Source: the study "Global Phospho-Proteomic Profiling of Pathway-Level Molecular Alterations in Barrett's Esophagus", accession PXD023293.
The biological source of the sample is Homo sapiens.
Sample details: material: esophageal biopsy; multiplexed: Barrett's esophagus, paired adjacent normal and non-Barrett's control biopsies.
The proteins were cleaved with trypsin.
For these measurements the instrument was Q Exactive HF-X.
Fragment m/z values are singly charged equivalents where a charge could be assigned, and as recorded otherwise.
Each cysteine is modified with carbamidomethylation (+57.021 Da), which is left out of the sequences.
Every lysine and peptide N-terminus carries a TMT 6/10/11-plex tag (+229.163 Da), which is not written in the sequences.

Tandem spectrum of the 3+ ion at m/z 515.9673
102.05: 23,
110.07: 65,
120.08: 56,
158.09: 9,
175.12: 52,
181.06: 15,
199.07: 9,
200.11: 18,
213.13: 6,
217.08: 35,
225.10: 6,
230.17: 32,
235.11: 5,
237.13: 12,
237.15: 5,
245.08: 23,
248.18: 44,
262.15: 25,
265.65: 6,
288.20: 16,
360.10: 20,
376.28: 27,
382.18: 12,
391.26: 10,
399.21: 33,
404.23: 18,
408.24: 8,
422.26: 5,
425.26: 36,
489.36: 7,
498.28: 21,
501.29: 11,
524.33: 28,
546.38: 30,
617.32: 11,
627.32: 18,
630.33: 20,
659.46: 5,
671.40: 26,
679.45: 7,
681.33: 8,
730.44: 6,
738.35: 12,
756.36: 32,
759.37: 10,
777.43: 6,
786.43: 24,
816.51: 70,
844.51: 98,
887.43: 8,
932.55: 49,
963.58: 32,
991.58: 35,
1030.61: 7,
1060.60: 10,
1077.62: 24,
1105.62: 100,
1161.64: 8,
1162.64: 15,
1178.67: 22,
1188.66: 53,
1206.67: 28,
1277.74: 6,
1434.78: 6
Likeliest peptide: SSPEEQLGIK (90%)
Modifications: only the fixed ones; Precursor error: -1.0 ppm; Intensity explained: 12%; Cleavages seen: 7 of 9; Residues the ladder does not order: S1-S2, P3-E4
Peak identities: y1 +K = 376.28 | y2 +I = 489.36 | y3 +G = 546.38 | y4 +L = 659.46 | b2 +SS = 404.23 | b4 +PE = 630.33 | b5 +E = 759.37 | b6 +Q = 887.43 | imm E = 102.05 | whole tag = 230.17